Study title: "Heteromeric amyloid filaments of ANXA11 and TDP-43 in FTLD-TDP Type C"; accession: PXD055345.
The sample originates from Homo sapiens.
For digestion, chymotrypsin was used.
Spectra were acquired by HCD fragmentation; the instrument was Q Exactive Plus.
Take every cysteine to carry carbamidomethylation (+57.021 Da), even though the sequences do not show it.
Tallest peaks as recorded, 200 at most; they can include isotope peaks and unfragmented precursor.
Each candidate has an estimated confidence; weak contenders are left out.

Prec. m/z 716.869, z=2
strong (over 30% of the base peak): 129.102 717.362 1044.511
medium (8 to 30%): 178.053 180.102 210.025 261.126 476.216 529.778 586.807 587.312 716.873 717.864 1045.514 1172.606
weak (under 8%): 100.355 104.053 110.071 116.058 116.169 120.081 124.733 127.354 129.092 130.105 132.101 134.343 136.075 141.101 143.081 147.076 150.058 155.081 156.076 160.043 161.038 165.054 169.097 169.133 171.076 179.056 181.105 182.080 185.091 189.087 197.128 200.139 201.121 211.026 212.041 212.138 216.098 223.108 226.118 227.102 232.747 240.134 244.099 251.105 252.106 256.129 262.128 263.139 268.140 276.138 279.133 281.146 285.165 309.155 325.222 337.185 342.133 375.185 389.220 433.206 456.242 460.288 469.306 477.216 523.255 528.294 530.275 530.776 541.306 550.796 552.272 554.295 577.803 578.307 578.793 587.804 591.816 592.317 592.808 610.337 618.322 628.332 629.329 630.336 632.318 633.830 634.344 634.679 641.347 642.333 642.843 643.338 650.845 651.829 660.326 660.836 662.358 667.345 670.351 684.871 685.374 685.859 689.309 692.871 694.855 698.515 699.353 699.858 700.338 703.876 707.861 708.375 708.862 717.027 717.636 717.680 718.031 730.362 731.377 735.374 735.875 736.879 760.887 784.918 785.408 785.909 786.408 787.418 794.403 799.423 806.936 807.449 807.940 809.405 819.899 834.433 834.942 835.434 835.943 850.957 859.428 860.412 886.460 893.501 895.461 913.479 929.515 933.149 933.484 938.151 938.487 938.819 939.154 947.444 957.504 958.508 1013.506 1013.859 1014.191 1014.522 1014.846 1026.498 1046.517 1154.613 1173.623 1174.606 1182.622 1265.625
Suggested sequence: LM[Oxidation]KPSERVPGATM
Probability correct: 0.99
Modified residues: oxidation on M2
Calculated mass: 1431.7214 Da
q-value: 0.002
Peptide ends: one end was not made by the enzyme
Residues the ladder does not order: P4-E6, R7-V8, P9-A11
Fragment annotation:
ion	m/z
y1+	150.058
y2+	251.105
y5+	476.216
y7+	731.377
y10+	1044.511
y11+	1172.606
y11++	586.807
y12++	660.326
b2+	261.126
b3+	389.220
b8+	957.504
b11+	1182.622
b11++	591.816
b12++	642.333
y10-H2O+	1026.498
y11-H2O++	577.803
b2-CH4SO+	197.128
b3-CH4SO+	325.222
b12-NH3++	633.830
a8+	929.515
prec-CH4SO++	684.871
prec-H2O++	707.861
internal PGA	226.118
imm M	104.053
y2+ isotope	252.106
b2+ isotope	262.128
y5+ isotope	477.216
y11-H2O++ isotope	578.307
y11++ isotope	587.312
b11++ isotope	592.317
prec-CH4SO++ isotope	685.374
b8+ isotope	958.508
y10+ isotope	1045.514
y10+ 2nd isotope	1046.517